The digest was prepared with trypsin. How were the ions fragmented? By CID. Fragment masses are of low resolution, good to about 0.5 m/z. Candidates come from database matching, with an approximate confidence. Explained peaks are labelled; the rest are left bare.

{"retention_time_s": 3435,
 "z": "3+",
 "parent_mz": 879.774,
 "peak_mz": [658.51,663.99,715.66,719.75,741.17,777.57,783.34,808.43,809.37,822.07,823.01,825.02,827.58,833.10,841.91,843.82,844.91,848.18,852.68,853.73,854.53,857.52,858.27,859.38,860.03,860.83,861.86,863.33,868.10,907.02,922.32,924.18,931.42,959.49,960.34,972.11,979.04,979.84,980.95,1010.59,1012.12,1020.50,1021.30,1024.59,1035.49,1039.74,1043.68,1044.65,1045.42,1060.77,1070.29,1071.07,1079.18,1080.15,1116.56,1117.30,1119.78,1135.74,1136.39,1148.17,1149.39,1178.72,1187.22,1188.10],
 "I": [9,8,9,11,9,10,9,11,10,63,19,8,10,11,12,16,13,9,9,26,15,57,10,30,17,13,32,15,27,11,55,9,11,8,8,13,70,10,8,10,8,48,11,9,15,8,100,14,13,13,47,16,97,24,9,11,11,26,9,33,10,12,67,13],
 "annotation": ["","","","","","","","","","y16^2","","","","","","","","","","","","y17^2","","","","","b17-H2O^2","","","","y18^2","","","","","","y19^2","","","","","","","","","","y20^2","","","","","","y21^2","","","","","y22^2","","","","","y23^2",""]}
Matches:
#1 YTCLAENEAGSQTSVGELIVKEPAK 0.90
Mods: none
Chemical formula: C113H185N29O41S
Calculated monoisotopic mass: 2636.3003 Da
Share of listed intensity explained: 42%
Cleavages seen: 8 of 24
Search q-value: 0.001
Measured neutral mass: 2636.300 Da
Order not shown by the fragments: Y1-T2, G10-K25